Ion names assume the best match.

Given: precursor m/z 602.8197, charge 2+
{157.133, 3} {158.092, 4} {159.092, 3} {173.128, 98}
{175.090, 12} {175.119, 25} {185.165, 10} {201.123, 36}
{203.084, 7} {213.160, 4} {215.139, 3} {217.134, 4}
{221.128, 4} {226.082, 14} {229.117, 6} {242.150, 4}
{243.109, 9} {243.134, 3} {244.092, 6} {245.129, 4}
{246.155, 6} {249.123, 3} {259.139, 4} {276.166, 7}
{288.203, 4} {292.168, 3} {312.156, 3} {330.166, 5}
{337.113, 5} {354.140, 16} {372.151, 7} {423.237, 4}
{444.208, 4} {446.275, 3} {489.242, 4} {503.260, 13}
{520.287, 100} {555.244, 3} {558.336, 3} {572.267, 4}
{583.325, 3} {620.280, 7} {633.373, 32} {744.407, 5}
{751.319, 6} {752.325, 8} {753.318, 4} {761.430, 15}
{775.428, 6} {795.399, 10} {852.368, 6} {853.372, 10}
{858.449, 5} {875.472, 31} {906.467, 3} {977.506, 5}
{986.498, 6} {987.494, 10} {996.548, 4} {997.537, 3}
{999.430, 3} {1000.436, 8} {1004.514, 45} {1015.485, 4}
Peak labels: 175.119 [y1], 276.166 [y2], 423.237 [y3], 520.287 [y4], 633.373 [y5], 761.430 [y6], 875.472 [y7], 1004.514 [y8], 201.123 [b2], 330.166 [b3], 444.208 [b4], 572.267 [b5], 158.092 [y1-NH3], 259.139 [y2-NH3], 503.260 [y4-NH3], 744.407 [y6-NH3], 858.449 [y7-NH3], 986.498 [y8-H2O], 987.494 [y8-NH3], 312.156 [b3-H2O], 555.244 [b5-NH3], 173.128 [a2], 215.139 [int(IE-CO)], 217.134 [int(PF-CO)], 221.128 [int(FT-CO)], 226.082 [int(EN-H2O)], 242.150 [int(QL)], 243.109 [int(NQ)], 243.134 [int(IE)], 244.092 [int(EN)], 245.129 [int(PF)], 249.123 [int(FT)], 354.140 [int(ENQ-H2O)], 372.151 [int(ENQ)]
Interpretation: SIENQLPFTR
Chance of being right: 99%
PTMs: none; Elemental formula: C53H85N15O17; Bond coverage: 8 of 9; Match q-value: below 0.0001; Protein's organism: Ruegeria pomeroyi; Neutral mass: 1203.625 Da; Residues whose order the peaks leave open: S1-I2

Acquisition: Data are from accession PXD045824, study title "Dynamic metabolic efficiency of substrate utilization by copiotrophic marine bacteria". Organisms in this study: Alteromonas macleodii and Ruegeria pomeroyi DSS-3. Conditions of this sample: strain: DSS-3; material: cells; medium: acetate. The digestion used trypsin. Spectra from Orbitrap Fusion.